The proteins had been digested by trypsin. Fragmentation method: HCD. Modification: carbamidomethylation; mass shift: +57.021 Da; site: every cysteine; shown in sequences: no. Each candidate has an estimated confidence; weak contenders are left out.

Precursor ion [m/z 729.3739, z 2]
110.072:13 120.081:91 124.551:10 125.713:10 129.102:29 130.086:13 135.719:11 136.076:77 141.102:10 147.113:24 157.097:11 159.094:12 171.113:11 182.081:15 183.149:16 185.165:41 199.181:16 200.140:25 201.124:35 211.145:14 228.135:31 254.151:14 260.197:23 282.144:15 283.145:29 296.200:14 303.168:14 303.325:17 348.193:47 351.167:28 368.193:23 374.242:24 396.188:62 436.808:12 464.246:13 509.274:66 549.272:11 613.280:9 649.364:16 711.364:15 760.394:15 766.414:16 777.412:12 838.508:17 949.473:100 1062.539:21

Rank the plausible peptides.
[Gln->pyro-Glu]-QGLNLGDQFQNLK (99%)

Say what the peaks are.
147.113 = y1, 260.197 = y2, 374.242 = y3, 649.364 = y5, 777.412 = y6, 949.473 = y8, 1062.539 = y9, 282.144 = b3, 396.188 = b4, 509.274 = b5, 129.102 = y1-H2O, 130.086 = y1-NH3, 760.394 = y6-NH3, 549.272 = b6-NH3, 254.151 = a3, 368.193 = a4, 171.113 = int GL, 200.140 = int LN-CO, 228.135 = int LN, 120.081 = imm(F)

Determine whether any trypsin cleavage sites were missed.
It has none.

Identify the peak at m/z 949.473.
m/z 949.473 represents y8, namely the last 8 residues (GDQFQNLK), charge 1+.

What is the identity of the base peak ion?
Peak at m/z 949.473, assigned y8: the last 8 residues (GDQFQNLK), charge 1+.